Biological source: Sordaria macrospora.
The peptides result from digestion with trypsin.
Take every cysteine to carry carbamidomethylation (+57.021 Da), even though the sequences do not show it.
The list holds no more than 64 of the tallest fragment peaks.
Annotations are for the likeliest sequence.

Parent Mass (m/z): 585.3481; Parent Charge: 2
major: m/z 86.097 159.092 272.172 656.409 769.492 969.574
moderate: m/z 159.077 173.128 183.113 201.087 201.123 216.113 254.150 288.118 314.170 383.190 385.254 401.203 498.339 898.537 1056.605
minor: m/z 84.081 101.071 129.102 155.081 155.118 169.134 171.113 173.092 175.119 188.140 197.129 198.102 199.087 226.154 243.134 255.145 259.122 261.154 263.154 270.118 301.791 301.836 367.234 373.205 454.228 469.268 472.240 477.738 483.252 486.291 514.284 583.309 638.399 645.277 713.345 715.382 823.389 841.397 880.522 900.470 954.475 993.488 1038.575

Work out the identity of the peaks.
[(86.10, "imm. L/I"), (159.08, "internal SA"), (173.09, "internal AE-CO"), (173.13, "a2"), (175.12, "y1"), (183.11, "b2-H2O"), (201.09, "internal AE"), (201.12, "b2"), (243.13, "internal EL"), (254.15, "b3-H2O"), (255.15, "y2-NH3"), (272.17, "y2"), (288.12, "internal SAE"), (314.17, "internal AEL"), (373.21, "a4"), (383.19, "b4-H2O"), (385.25, "y3"), (401.20, "b4"), (486.29, "a5"), (498.34, "y4"), (514.28, "b5"), (638.40, "y6-H2O"), (656.41, "y6"), (769.49, "y7"), (969.57, "y9"), (1056.61, "y10")]

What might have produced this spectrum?
LSAELASLIPR
Confidence: 0.99

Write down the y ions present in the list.
y1, y2, y3, y4, y6, y7, y9 and y10.

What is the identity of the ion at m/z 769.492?
The identity of the m/z 769.492 peak is y7: the last 7 residues (LASLIPR), charge 1+.

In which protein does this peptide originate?
RO10 protein (SMACR_08498, A0A8S8ZRT4), residues 138 to 148.

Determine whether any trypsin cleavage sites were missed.
The peptide contains none.